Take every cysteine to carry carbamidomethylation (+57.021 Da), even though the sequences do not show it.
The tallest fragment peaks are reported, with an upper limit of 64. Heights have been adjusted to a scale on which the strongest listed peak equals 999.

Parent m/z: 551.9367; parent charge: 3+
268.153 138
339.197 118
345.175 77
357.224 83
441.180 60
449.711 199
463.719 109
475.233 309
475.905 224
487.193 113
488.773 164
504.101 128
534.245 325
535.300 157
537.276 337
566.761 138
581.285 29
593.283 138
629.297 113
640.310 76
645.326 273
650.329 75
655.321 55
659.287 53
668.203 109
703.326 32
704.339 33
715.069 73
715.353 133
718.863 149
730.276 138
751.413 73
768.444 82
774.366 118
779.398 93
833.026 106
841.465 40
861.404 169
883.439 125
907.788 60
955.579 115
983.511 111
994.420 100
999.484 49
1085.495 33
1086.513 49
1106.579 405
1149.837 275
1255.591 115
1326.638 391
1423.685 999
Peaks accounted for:
y4 645.326
y5 +E 774.366
y6 +S 861.404
y8 +SH 1085.495
y10 +AV 1255.591
y11 +A 1326.638
y12 +P 1423.685
y12+++ 475.233
y8-H2O++ 534.245
Putative IDs:
1. MVPAAVSHSEFWHR, 99%
Mods: none | Elemental formula: C75H108N22O19S | Calculated mass: 1652.7882 Da | Explained intensity: 36% | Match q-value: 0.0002 | Protein: BSD domain-containing protein 1 (BSDC1, Q9NW68) | Neutral mass: 1652.788 Da | Order taken from the database: M1-V2, A5-V6, S7-H8, F11-R14

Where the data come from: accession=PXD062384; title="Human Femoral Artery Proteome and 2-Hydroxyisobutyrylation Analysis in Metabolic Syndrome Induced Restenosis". The material is from Homo sapiens. Proteolysis was carried out with trypsin. MS instrument: timsTOF Pro. Multiply charged fragments may be listed at their singly charged m/z, since the data were charge-deconvoluted.